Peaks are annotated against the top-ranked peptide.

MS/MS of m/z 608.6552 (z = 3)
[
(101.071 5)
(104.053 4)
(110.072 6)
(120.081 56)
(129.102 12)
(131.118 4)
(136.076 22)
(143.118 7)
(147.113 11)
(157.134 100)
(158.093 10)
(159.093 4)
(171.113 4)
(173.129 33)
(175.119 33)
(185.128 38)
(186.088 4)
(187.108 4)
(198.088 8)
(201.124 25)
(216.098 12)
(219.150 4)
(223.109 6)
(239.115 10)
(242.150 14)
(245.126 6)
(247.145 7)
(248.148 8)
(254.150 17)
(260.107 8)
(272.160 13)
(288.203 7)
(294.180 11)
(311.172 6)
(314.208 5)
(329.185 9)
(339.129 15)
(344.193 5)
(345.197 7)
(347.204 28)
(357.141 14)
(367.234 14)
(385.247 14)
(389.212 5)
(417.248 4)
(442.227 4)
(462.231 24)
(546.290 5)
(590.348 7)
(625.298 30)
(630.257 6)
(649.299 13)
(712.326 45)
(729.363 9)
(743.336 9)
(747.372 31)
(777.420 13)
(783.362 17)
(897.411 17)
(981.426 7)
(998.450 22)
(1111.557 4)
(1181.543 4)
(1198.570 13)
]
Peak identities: 101.071 -> immonium Q, 136.076 -> immonium Y, 157.134 -> a(2), 158.093 -> y(1)-17, 173.129 -> IS-28 internal, 175.119 -> y(1), 185.128 -> b(2), 186.088 -> NA internal, 198.088 -> QS-18 internal, 201.124 -> IS internal, 216.098 -> QS internal, 223.109 -> y(4)-17^2, 242.150 -> IQ internal, 254.150 -> b(3)-18, 272.160 -> b(3), 311.172 -> IQS-18 internal, 314.208 -> ISI internal, 329.185 -> IQS internal, 347.204 -> y(3), 367.234 -> b(4)-18, 385.247 -> b(4), 462.231 -> y(4), 625.298 -> y(5), 712.326 -> y(6), 783.362 -> y(7), 897.411 -> y(8), 981.426 -> y(9)-17, 998.450 -> y(9), 1181.543 -> y(11)-17, 1198.570 -> y(11)
Candidate sequences: {"AISIIQSLTNASYDTAR": 0.99}
Matched intensity: 65%
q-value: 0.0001
Source protein: N-acetylmuramic acid 6-phosphate etherase (murQ, Q45582)
Residues: 242-258
Order taken from the database: A1-I2, I5-Q6, S7-L8, T15-A16

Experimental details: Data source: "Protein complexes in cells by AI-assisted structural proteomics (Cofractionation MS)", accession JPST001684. This one is from Bacillus subtilis subsp. subtilis str. 168. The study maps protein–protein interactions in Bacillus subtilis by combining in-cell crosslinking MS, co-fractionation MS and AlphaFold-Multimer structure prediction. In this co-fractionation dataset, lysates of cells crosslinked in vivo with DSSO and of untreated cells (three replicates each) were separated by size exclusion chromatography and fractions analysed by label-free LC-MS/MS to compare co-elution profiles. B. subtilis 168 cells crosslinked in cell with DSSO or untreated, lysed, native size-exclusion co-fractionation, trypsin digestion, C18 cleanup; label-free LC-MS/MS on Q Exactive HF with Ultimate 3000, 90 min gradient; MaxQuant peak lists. Experimental condition: strain: 168. Proteins were cut into peptides with trypsin.